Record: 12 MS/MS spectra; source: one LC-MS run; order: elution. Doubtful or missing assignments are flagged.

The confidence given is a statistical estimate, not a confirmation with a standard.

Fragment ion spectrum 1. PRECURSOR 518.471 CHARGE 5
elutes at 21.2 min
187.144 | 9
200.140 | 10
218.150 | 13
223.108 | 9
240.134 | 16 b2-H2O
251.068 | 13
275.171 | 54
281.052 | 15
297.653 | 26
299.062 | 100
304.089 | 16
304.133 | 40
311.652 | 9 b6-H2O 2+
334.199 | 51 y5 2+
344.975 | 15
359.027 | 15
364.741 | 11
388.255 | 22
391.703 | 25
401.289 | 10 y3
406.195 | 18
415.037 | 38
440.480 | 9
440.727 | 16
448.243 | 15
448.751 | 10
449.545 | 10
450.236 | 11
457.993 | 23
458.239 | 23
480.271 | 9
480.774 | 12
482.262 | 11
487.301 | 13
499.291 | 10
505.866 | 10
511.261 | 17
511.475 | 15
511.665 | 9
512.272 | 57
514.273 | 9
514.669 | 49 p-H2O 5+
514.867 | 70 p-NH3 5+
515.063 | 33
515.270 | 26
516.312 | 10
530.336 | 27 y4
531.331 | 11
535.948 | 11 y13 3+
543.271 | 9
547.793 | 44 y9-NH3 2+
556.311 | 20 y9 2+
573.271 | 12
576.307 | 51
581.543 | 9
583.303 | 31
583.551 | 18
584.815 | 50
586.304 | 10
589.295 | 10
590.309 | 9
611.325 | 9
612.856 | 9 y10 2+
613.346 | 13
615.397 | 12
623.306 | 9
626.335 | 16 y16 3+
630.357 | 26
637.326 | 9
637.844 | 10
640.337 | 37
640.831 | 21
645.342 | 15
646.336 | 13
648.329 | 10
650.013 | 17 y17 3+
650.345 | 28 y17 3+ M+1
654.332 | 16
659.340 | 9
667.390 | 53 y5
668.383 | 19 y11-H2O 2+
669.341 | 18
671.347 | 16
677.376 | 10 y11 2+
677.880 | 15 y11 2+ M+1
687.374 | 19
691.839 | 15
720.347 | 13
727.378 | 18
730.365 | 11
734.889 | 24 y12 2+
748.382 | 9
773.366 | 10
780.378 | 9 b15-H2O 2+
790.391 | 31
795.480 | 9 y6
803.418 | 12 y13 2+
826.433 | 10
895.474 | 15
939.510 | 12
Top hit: EKGSTHAASLHDELTNTKHEILR selected as M+1
Posterior probability: 99%
Chemical formula: C109H179N35O38
Calculated mass: 2586.3150 Da

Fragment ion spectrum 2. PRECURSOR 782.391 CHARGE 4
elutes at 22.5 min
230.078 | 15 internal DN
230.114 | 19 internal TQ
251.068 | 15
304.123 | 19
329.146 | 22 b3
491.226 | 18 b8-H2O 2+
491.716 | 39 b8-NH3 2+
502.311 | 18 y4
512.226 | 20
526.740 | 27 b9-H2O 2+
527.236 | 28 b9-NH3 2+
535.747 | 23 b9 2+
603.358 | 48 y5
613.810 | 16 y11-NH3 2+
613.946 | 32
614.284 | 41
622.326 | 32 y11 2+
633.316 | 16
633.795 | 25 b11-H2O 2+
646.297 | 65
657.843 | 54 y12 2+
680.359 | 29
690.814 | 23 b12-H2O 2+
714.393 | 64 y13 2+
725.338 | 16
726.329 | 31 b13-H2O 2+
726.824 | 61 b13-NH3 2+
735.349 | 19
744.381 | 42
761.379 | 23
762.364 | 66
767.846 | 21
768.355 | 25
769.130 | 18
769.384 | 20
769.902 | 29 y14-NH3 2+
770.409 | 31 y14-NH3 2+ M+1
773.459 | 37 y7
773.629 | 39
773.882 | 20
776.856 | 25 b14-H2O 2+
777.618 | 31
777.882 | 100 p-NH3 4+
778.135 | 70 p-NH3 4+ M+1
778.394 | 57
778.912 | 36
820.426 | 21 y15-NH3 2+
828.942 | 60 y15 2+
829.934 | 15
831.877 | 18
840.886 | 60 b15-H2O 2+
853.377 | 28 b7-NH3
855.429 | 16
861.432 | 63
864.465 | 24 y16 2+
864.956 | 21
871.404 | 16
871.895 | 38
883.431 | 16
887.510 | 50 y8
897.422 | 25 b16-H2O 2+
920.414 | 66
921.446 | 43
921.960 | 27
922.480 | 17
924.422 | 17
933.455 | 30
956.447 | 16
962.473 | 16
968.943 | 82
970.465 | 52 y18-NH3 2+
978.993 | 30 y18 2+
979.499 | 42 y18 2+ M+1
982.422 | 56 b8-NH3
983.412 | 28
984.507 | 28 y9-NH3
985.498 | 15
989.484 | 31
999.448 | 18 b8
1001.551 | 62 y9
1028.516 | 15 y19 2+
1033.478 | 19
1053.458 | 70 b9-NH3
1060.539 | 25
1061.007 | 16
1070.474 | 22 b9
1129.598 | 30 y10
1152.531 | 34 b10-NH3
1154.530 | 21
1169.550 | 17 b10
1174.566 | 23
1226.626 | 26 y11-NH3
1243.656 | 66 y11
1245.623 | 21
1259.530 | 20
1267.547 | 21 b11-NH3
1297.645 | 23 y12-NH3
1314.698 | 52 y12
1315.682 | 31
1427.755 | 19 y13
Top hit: QAEQERQEAVDNATQLANQNNGLTQAKR selected as M+1
Posterior probability: 95%
Chemical formula: C125H209N45O49
Calculated mass: 3124.5246 Da

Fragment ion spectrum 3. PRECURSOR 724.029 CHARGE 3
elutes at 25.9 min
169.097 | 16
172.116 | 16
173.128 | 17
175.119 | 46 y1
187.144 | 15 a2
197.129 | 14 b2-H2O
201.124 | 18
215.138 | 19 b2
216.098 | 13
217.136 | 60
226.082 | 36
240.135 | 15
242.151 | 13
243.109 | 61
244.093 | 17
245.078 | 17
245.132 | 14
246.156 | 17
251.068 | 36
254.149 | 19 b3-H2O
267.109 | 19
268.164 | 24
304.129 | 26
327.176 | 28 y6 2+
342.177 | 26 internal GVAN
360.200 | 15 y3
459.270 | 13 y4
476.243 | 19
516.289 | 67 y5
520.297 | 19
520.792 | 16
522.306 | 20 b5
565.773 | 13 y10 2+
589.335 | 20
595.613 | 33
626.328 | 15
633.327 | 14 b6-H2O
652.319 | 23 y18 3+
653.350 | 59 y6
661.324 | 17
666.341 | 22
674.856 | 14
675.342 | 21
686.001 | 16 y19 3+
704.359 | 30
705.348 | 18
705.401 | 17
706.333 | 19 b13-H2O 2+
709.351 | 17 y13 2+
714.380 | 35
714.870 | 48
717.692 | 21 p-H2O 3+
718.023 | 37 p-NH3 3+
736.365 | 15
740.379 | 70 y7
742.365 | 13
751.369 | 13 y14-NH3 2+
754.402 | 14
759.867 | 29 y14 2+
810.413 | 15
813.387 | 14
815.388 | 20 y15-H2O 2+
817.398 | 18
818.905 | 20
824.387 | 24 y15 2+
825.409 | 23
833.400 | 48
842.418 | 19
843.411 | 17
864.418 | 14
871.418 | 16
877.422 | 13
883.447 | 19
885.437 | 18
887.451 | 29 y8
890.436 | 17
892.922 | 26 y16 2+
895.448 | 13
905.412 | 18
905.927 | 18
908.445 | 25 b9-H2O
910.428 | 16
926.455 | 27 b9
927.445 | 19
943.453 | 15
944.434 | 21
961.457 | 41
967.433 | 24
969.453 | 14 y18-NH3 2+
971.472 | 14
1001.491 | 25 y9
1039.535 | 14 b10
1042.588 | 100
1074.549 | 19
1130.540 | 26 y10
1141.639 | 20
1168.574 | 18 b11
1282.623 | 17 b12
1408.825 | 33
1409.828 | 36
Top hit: LTGLHETSSIENFSHGVANR selected as M+1
Posterior probability: 99%
Chemical formula: C92H145N29O32
Calculated mass: 2168.0610 Da

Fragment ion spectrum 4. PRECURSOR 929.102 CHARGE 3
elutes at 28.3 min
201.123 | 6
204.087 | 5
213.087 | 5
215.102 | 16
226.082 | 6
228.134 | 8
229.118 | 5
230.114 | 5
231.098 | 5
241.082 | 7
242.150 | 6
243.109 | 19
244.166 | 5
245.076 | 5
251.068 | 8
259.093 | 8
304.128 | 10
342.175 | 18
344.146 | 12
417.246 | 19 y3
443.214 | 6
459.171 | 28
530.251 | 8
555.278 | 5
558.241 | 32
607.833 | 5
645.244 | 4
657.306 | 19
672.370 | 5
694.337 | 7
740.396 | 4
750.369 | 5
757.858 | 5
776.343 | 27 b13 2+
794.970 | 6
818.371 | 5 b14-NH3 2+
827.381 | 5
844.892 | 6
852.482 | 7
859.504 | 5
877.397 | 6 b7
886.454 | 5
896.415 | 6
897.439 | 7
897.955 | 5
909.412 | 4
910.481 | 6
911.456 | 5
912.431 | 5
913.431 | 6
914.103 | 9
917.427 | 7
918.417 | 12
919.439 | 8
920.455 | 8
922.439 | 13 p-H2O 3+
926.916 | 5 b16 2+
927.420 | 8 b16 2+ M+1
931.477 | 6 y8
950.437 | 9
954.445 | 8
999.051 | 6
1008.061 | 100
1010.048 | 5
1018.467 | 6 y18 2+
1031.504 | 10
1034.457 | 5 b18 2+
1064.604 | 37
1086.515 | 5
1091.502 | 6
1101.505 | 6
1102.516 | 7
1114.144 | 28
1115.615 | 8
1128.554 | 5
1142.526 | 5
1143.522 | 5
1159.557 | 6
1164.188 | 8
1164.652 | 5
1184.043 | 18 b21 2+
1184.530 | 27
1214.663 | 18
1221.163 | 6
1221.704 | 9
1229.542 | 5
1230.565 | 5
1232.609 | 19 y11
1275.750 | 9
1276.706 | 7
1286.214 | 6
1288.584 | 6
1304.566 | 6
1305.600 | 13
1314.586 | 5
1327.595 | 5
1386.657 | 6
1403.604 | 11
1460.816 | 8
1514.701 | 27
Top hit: IGREYEETCQRADTAESQIADLER selected as M+2
Posterior probability: 75%

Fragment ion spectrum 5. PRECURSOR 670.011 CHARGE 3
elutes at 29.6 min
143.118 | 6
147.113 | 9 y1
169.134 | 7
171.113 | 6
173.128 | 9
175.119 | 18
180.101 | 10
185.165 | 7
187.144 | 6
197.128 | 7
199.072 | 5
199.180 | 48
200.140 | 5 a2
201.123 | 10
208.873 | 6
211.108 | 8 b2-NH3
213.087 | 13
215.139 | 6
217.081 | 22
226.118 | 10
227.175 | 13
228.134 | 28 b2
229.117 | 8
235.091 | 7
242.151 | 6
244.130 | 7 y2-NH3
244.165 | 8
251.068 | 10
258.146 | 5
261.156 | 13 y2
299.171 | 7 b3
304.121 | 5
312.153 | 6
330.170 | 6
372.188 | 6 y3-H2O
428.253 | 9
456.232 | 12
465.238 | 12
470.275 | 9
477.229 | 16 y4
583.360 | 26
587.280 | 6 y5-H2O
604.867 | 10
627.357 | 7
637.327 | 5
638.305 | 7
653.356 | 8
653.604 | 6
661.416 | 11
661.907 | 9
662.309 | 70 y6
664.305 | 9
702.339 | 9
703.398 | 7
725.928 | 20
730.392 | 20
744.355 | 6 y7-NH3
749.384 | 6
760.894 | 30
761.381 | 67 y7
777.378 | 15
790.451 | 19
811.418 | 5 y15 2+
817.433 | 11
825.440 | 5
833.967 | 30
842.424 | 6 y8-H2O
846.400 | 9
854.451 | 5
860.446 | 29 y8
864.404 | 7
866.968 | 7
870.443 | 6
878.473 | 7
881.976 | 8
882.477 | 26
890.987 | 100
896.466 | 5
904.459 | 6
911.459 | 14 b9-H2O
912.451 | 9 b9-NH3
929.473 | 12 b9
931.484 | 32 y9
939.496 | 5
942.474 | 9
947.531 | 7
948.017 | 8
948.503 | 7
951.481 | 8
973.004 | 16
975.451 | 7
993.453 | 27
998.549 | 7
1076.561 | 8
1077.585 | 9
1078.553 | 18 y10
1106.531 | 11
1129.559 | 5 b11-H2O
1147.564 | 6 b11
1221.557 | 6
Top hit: VQASLQSNTFAVVGQSENK selected as M+1
Posterior probability: 99%
Chemical formula: C85H139N25O31
Calculated mass: 2006.0069 Da

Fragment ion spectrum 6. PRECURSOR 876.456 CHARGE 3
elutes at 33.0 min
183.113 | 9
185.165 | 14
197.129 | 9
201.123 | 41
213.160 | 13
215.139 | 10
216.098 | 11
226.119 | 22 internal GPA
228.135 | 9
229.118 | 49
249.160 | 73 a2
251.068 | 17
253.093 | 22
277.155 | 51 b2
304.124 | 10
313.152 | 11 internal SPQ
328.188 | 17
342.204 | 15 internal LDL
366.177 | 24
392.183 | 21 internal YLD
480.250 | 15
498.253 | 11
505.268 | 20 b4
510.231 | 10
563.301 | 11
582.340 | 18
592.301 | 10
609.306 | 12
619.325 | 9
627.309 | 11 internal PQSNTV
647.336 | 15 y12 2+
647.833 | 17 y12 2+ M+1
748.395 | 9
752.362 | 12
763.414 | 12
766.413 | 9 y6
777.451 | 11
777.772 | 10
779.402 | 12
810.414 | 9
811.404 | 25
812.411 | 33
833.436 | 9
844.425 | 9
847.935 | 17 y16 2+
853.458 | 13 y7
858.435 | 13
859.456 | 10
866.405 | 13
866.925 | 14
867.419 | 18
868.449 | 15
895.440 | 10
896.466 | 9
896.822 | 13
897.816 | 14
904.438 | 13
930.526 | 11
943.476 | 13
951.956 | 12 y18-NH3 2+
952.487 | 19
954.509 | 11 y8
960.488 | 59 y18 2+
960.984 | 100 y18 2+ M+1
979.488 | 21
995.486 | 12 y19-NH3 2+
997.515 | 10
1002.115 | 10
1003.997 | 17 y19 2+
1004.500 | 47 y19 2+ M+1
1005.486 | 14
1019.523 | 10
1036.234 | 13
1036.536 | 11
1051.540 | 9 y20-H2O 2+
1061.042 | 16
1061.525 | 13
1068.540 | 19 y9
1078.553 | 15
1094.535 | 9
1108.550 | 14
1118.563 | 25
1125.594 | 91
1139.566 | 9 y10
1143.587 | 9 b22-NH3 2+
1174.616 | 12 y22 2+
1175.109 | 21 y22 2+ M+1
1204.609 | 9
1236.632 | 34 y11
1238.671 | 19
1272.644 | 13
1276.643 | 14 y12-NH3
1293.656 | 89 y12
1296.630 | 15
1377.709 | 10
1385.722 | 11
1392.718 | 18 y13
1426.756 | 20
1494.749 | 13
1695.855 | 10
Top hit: LYLDLSPQSNTVGPANTSNTTKFR selected as M+3
Posterior probability: 90%
Not ruled out: LYLDLSPQ[+0.9840]SNTVGPANTSNTTKFR selected as M+2, 5%
Chemical formula: C114H182N32O39
Calculated mass: 2623.3242 Da

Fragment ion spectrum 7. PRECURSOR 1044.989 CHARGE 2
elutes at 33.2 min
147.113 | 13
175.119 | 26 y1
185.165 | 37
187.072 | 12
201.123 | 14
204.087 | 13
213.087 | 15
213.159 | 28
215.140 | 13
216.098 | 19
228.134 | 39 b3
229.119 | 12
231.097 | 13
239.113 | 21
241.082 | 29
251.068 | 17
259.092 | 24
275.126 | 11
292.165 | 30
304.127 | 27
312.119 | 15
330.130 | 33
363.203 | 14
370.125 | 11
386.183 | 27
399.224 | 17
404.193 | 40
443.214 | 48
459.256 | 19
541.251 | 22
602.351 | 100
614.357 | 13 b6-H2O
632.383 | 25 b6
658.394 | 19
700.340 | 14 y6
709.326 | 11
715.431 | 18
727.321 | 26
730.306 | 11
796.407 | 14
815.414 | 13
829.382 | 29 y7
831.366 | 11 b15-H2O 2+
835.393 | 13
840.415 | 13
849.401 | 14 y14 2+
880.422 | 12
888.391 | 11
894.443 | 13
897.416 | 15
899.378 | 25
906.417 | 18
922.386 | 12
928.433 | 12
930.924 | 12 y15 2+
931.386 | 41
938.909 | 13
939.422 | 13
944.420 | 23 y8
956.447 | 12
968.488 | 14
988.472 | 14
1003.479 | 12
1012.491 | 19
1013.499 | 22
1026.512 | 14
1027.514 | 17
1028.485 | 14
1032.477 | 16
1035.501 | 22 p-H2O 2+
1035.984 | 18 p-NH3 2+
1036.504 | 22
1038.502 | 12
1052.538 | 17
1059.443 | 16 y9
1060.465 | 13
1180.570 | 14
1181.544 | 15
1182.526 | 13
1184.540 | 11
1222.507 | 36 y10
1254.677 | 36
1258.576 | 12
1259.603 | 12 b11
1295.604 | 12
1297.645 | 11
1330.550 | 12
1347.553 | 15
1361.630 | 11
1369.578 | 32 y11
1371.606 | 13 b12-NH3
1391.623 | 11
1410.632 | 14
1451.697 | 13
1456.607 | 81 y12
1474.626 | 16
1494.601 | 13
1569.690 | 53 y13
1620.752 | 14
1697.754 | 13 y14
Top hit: AGVYKLSFYDDEGYAAYR selected as M+1
Posterior probability: 99%
Chemical formula: C97H134N22O30
Calculated mass: 2086.9636 Da

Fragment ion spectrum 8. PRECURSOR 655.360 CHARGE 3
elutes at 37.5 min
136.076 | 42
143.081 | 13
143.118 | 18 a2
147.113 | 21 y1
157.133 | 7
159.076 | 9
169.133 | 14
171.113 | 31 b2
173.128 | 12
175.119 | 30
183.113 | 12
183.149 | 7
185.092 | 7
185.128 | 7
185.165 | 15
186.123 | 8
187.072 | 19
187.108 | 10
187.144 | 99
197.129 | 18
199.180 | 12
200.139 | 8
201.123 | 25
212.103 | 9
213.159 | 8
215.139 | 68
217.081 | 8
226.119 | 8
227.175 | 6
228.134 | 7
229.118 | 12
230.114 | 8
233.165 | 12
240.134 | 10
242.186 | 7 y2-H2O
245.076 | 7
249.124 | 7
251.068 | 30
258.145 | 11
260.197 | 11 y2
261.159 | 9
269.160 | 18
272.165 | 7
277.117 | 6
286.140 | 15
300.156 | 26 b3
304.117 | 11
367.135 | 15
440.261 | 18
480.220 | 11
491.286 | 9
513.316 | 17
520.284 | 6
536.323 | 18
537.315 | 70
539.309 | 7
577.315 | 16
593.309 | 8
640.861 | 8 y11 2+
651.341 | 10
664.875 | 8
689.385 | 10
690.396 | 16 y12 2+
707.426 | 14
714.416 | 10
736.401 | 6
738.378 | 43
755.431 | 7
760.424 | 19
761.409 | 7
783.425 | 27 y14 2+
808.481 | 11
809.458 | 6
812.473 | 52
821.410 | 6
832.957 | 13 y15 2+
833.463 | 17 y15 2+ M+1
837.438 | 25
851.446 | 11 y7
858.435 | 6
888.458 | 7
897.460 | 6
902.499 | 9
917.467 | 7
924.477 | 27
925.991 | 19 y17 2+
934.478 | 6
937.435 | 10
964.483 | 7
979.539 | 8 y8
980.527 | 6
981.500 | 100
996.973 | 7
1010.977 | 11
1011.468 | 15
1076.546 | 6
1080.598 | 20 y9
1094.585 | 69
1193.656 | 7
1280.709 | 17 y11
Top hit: LGEVGEVSITKDDTLFLK
Posterior probability: 99%
Chemical formula: C88H146N20O30
Calculated mass: 1963.0514 Da

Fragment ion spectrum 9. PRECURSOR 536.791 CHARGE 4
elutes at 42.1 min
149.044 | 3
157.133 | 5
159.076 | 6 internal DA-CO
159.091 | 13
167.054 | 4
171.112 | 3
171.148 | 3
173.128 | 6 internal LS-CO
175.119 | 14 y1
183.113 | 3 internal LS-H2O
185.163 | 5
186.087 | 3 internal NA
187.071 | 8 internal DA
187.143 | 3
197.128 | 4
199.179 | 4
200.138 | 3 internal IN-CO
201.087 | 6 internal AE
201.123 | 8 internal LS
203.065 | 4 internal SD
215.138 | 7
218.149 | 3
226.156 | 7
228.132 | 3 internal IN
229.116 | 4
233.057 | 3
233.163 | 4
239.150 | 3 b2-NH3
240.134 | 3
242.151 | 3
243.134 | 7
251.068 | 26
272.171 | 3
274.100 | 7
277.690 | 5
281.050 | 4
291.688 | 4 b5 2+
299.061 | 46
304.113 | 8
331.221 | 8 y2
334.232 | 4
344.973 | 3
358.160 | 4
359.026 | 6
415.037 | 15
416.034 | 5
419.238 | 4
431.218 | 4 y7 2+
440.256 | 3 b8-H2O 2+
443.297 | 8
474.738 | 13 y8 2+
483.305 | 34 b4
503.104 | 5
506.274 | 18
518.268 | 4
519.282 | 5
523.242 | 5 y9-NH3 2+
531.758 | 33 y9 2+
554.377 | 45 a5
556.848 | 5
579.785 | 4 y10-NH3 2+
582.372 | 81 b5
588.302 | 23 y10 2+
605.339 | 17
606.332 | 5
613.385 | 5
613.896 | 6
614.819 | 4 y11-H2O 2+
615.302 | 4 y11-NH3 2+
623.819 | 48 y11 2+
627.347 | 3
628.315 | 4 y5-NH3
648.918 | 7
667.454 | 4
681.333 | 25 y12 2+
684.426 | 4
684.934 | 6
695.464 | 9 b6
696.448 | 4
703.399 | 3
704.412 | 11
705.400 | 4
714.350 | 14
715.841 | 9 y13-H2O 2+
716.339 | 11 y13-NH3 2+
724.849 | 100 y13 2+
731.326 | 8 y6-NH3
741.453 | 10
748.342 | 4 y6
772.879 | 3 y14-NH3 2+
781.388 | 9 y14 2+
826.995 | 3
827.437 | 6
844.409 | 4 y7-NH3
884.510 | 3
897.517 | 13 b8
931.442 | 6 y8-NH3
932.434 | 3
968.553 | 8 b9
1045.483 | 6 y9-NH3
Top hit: VRINVLSDALNSICNAERR selected as M+1
Posterior probability: 90%

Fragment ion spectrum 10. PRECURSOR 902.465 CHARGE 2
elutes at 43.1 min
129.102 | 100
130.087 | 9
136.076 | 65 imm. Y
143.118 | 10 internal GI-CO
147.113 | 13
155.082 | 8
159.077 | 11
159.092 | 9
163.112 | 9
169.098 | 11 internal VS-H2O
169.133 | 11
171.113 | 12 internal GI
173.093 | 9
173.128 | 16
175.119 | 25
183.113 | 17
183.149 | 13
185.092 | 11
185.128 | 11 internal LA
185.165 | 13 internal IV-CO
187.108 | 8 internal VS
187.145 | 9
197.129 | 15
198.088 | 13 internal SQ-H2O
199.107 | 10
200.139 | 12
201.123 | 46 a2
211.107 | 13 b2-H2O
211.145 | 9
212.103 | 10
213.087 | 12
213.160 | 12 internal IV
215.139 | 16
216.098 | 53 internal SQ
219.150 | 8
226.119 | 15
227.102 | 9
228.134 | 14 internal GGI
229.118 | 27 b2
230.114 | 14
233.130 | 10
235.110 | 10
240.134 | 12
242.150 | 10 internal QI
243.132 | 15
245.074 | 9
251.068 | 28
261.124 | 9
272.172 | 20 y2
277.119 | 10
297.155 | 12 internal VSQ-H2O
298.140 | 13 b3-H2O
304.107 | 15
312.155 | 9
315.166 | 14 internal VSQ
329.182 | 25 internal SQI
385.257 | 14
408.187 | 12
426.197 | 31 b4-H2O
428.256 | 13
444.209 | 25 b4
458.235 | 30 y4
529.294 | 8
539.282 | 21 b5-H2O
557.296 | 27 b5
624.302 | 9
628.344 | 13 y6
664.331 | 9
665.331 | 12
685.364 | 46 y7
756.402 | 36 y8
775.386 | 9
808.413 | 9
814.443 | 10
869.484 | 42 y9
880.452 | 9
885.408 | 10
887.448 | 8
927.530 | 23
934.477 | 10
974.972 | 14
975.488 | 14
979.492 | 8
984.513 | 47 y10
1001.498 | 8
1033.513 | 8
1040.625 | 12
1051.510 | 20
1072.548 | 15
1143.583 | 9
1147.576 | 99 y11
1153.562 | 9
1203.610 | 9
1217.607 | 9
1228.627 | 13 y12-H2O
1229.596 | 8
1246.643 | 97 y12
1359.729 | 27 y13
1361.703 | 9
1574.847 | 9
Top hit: EVSQIVYDLAGGIGERP selected as M+1
Posterior probability: 99%
Chemical formula: C79H127N21O27
Calculated mass: 1801.9210 Da

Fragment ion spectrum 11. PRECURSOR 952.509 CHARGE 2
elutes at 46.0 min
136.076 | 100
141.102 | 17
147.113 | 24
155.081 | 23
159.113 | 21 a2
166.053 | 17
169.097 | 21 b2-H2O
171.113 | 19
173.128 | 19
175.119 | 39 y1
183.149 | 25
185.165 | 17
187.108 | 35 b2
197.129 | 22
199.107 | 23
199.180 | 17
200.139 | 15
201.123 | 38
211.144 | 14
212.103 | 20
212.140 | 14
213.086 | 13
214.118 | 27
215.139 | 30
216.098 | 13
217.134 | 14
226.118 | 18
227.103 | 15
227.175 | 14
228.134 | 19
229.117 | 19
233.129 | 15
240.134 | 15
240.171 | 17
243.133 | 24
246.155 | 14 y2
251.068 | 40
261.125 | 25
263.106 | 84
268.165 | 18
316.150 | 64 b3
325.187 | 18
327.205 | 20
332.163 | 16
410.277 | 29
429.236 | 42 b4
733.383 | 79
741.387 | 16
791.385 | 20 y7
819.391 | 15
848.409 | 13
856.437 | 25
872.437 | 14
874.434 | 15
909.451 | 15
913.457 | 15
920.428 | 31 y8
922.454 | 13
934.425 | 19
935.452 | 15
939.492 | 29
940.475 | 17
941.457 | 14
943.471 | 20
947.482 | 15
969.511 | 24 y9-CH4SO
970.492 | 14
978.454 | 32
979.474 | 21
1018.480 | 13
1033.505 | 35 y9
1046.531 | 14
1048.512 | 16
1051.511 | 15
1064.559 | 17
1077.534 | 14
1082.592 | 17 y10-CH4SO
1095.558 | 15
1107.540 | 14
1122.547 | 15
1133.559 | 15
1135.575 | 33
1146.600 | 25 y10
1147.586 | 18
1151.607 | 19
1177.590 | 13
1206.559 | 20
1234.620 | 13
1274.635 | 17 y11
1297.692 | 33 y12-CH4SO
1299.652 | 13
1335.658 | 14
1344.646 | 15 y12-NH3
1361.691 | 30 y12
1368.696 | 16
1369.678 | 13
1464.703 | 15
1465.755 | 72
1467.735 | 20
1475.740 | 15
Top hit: SVEIISQLIENGM[+15.9949]NIAR selected as M+1
Posterior probability: 99%
Chemical formula: C80H139N23O28S
Calculated mass: 1901.9881 Da

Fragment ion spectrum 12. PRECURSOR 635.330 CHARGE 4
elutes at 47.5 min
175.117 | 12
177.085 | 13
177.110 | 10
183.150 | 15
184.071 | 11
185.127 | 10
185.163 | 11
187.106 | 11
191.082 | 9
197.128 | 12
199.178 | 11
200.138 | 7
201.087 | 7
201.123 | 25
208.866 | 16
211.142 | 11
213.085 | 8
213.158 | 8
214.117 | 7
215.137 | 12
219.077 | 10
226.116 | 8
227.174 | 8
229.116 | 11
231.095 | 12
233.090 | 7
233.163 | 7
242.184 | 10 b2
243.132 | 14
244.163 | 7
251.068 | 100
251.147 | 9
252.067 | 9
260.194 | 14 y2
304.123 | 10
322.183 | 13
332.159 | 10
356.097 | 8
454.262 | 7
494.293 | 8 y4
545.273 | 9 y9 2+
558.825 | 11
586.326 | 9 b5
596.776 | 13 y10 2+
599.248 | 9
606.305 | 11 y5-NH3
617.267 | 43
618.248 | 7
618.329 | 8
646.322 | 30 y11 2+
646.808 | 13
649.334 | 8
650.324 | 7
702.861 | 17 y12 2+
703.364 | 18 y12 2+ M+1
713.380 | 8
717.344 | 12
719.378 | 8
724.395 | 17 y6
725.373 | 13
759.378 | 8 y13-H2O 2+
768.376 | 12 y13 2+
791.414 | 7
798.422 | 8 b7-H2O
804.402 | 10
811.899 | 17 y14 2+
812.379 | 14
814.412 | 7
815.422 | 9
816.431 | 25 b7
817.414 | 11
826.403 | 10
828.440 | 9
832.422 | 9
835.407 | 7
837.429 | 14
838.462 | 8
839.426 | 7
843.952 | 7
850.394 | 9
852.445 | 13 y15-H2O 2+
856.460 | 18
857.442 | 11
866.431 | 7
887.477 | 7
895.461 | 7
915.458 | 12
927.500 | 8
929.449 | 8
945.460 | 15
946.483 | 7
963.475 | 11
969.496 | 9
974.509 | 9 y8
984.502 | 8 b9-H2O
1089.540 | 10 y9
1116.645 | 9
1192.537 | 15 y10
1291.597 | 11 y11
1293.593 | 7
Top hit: IKMNVTEVSMLVCDHITEAYLK selected as M+1
Posterior probability: 90%

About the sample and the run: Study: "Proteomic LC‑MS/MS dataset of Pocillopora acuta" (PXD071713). The material is from Pocillopora acuta. Recorded for this sample: material: whole larvae (pool of 10); time: planula larva. Protease used: trypsin. Setup: Q Exactive HF, HCD.